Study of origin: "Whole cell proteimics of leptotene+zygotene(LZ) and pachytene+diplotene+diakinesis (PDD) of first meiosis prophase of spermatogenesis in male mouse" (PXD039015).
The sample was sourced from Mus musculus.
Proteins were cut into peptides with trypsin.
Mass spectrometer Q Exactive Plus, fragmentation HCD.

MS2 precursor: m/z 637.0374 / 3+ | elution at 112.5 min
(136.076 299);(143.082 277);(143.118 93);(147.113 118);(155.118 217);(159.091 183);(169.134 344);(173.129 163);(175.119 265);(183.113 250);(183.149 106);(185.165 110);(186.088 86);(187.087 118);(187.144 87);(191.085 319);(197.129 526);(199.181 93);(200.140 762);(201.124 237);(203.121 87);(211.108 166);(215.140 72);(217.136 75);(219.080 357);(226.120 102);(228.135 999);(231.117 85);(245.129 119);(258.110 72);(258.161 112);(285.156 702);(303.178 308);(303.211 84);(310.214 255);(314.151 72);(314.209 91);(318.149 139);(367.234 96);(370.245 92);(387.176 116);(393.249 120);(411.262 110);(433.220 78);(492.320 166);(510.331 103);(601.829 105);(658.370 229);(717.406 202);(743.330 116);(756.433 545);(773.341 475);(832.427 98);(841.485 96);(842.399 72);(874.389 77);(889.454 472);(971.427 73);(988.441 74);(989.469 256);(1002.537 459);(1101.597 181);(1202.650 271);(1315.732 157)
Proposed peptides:
- NLGIPVITVLGDSKNNVR - 0.99
Molecular formula: C83H145N25O26; Theoretical neutral mass: 1908.0793 Da; Backbone bonds with an ion: 11 of 17; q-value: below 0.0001; Precursor neutral mass: 1908.090 Da; Residues whose order the peaks leave open: N1-L2, P5-V6, S13-V17
Matched peaks:
228.135,b2
200.140,a2
285.156,b3
756.433,y14++
197.129,internal PV
889.454,y8
1002.537,y9
169.134,internal PV-CO
1202.650,y11
175.119,y1
310.214,internal IPV
183.113,internal TV-H2O
201.124,internal TV
658.370,y12++
717.406,y6
1101.597,y10
211.108,b2-NH3
173.129,internal TV-CO
1315.732,y12
411.262,internal PVIT
601.829,y11++
510.331,internal PVITV
832.427,y7
367.234,internal GIPV
841.485,y16++
314.209,internal VIT
187.144,internal IT-CO
215.140,internal IT